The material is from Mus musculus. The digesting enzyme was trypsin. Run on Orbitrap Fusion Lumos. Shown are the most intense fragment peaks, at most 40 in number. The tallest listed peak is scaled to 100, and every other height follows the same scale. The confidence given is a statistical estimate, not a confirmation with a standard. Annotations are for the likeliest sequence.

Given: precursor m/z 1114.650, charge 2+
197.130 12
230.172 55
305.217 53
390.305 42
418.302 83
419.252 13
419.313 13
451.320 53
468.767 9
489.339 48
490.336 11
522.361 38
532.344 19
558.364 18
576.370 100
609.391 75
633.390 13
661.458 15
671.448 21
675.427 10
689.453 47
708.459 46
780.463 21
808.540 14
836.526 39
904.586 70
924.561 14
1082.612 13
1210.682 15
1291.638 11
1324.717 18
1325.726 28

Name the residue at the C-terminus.
Lysine (K).

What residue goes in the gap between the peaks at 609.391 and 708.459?
Gap of 99.068 observed, consistent with residue mass 99.068 for valine (V).

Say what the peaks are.
y1 (451.320); y2 (522.361); y3 (609.391); y4 (708.459); y6 (904.586); b1 (418.302); b2 (489.339); b3 (576.370); b4 (689.453); b5 (836.526); b11 (1324.717); b3-H2O (558.364); b4-H2O (671.448); a1 (390.305); a4 (661.458); internal-PV (197.130); cleaved tag (305.217); b11 13C (1325.726)

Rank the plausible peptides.
[+304.2071]-LASIFSGTGADPVVSAK[+304.2071]
Confidence: high

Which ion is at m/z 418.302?
The ion b1 gives the peak at m/z 418.302; it corresponds to the first residue (L), charge 1+.

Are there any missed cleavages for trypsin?
Missed sites: 0.